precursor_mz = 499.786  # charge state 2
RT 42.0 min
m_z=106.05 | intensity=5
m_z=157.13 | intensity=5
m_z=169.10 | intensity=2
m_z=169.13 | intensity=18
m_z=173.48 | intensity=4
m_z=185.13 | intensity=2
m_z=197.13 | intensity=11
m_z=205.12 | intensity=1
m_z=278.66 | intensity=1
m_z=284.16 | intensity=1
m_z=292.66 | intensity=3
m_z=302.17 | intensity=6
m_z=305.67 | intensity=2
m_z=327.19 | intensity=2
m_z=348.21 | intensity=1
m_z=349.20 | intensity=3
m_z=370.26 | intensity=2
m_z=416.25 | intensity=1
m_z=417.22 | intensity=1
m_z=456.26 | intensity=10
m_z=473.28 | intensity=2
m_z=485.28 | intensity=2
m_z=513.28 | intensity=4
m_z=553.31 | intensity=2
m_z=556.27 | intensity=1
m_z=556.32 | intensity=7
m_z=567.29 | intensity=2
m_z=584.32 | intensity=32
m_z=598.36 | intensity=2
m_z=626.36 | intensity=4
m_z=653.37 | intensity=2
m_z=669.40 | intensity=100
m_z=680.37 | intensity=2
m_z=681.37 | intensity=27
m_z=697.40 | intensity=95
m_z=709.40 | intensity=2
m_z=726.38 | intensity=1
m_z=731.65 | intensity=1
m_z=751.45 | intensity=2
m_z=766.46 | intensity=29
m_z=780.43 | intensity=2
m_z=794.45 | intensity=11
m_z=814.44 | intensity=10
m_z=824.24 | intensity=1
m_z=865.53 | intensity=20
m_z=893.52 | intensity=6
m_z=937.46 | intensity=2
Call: ALDRQLPVS
Match confidence: 99%
PTMs: none
Elemental formula: C43H75N13O14
Calculated monoisotopic mass: 997.5556 Da
Intensity explained: 85%
Bonds covered: 6 of 8
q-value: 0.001
Neutral mass: 997.557 Da
Peak labels:
- y1, 106.05
- y2, 205.12
- y3, 302.17
- y7, 814.44
- b2, 185.13
- b4, 456.26
- b5, 584.32
- b5²⁺, 292.66
- b6, 697.40
- b6²⁺, 349.20
- b7, 794.45
- b8, 893.52
- y3-H2O, 284.16
- b5-NH3, 567.29
- b6-NH3, 680.37
- a2, 157.13
- a5, 556.32
- a6, 669.40
- a7, 766.46
- a8, 865.53
- internal PV-CO, 169.13
- internal PV, 197.13
- internal LDRQ, 513.28

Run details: Origin (species): Homo sapiens. The sample: run type: fraction series; strain: SK-N-MC expressing HLA-A*02:01; material: cells; health: Ewing sarcoma; treatment: untreated; extract: HLA class I peptides (bb7.2 immunoprecipitation); fraction: 3. No enzymatic digestion preceded the measurement of these peptides. The instrument was Orbitrap Fusion.